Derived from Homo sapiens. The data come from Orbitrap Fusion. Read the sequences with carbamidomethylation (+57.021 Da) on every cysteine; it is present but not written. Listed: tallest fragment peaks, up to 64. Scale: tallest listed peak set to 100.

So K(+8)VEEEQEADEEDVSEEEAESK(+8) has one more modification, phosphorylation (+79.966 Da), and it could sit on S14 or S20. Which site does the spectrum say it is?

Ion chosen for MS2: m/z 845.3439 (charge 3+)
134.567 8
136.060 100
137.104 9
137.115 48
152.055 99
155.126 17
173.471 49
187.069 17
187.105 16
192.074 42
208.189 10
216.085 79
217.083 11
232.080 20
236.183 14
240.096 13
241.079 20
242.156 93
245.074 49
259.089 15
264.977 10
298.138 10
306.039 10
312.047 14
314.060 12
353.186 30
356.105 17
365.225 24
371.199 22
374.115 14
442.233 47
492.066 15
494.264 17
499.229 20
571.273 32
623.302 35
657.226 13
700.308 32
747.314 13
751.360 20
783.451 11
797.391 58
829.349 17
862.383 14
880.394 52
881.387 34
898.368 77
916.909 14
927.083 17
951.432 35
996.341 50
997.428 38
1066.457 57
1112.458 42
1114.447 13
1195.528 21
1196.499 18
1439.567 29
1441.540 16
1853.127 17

S14 fits y2 at 242.156, y4 at 442.233 and y6 at 700.308; the alternative, S20, fails to. Site = S14; peptide = K(+8)VEEEQEADEEDVS(ph)EEEAESK(+8).

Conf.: high, 99%
Assignments: 137.115 is y1-H2O, 155.126 is y1, 187.069 is internal AD, 208.189 is a2, 236.183 is b2, 241.079 is internal EE-H2O, 242.156 is y2, 245.074 is internal DE, 259.089 is internal EE, 353.186 is y3-H2O, 356.105 is internal DEE-H2O, 365.225 is b3, 371.199 is y3, 374.115 is internal DEE, 442.233 is y4, 494.264 is b4, 499.229 is y9-H3PO4^2+, 571.273 is y5, 623.302 is b5, 700.308 is y6, 751.360 is b6, 829.349 is y7, 862.383 is b7-H2O, 880.394 is b7, 881.387 is b7 isotope, 898.368 is y8-H3PO4, 951.432 is b8, 996.341 is y8, 997.428 is y9-H3PO4, 1066.457 is b9, 1112.458 is y10-H3PO4, 1195.528 is b10, 1439.567 is b12